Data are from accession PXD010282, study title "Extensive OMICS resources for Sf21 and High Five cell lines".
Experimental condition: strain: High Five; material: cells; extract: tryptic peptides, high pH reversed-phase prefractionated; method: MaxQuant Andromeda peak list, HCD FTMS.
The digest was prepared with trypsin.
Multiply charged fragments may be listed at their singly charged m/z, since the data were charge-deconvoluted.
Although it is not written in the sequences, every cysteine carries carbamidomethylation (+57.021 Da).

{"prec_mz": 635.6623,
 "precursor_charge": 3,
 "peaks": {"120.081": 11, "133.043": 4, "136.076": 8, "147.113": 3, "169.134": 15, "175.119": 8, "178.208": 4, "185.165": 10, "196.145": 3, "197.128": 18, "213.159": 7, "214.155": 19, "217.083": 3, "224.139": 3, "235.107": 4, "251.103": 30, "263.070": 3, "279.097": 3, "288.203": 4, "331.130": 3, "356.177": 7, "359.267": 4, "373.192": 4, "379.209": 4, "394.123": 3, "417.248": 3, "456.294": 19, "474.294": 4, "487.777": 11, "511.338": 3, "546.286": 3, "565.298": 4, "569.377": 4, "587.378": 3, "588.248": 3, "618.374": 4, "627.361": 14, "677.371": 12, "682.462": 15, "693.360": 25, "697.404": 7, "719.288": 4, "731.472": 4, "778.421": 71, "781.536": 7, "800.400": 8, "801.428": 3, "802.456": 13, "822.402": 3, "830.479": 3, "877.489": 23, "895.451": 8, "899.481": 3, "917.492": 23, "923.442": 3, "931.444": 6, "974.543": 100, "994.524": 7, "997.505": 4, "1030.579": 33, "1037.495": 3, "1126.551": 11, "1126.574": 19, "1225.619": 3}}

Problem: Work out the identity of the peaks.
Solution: 974.543 is y9, 778.421 is y7, 877.489 is y8, 197.128 is internal PV, 169.134 is internal PV-CO, 677.371 is y6, 487.777 is y9²⁺, 120.081 is imm(F), 185.165 is a2, 175.119 is y1, 800.400 is b8, 213.159 is b2, 931.444 is b9, 133.043 is imm(C(cam)), 379.209 is y3, 373.192 is b3

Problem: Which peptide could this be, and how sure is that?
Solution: VICPTASAMPVTLNAGFR (0.99)

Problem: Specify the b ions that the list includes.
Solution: b2, b3, b8 and b9.

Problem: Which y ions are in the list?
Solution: y1, y3, y6, y7, y8 and y9.

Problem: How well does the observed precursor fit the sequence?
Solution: m/z calculated: 635.6622. Resulting error: +0.1 ppm.